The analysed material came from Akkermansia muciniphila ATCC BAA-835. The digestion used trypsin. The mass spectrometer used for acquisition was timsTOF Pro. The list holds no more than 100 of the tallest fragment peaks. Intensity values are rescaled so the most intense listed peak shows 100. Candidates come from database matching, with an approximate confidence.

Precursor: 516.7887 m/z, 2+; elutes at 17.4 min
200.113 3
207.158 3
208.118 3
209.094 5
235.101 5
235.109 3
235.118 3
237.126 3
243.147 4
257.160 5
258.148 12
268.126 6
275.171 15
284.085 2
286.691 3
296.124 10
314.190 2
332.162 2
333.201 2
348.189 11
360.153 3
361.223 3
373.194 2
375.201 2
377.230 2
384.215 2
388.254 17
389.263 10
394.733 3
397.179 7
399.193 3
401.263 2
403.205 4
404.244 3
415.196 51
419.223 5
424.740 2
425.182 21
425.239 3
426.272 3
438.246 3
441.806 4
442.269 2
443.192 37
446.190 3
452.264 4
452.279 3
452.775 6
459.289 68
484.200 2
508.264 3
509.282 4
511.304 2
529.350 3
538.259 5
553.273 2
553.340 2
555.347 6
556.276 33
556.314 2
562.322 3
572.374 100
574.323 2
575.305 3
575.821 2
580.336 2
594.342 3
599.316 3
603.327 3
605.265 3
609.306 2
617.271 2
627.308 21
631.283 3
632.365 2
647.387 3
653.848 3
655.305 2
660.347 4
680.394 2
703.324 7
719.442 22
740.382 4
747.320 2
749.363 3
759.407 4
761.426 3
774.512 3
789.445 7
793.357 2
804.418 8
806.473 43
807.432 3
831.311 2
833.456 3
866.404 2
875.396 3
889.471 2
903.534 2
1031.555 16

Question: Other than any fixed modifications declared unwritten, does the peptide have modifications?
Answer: Modifications to report: none.

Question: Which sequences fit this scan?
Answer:
- EPSFLALQK [confident, 99%]

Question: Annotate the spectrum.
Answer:
y5 572.374
y4 459.289
y7 806.473
b4-H2O 443.192
b5-H2O 556.276
y6 719.442
b6-H2O 627.308
y3 388.254
y2 275.171
int SFL 348.189
b3-H2O 296.124
y7-NH3 789.445
y5-NH3 555.347
b2-H2O 209.094
y2-H2O 257.160
y8++ 452.264
y5++ 286.691
y7-H2O++ 394.733
int LALQ 426.272
int SF 235.109
y4-NH3 442.269
int PSF 332.162
y8 903.534